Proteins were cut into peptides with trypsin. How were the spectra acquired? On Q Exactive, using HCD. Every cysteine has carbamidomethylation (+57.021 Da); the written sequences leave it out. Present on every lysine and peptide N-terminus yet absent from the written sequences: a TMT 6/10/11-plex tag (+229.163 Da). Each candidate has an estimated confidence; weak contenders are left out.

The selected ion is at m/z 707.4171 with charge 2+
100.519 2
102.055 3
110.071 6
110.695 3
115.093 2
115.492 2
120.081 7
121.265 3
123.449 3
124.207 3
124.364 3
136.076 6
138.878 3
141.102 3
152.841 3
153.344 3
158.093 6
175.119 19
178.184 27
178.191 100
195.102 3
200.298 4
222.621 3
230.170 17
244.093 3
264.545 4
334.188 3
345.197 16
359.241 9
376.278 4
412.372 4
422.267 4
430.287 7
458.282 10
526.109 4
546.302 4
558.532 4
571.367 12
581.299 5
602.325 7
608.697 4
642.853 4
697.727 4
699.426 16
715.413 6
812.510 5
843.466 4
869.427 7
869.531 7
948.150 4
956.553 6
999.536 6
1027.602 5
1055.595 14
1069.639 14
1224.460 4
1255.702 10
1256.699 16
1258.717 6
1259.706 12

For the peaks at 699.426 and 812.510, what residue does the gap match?
The match is leucine or isoleucine (L/I): gap 113.084, residue mass 113.084.

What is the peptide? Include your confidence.
DLLQLGGELAR [confident]

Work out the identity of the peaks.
{"175.119": "y1", "230.170": "tag ion", "699.426": "b4", "345.197": "b1", "1069.639": "y10", "1055.595": "b8", "571.367": "b3", "458.282": "b2", "359.241": "y3", "602.325": "y6", "869.531": "b6", "430.287": "a2", "956.553": "y9", "158.093": "y1-NH3", "715.413": "y7", "812.510": "b5", "1027.602": "a8", "843.466": "y8", "244.093": "GGE internal", "102.055": "E immonium"}

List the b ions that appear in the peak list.
b1, b2, b3, b4, b5, b6 and b8.

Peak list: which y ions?
y1, y3, y6, y7, y8, y9 and y10.

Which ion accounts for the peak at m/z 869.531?
The signal at m/z 869.531 corresponds to b6, namely the first 6 residues (DLLQLG), charge 1+.

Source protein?
Rootletin (CROCC, Q5TZA2), residues 320 to 330.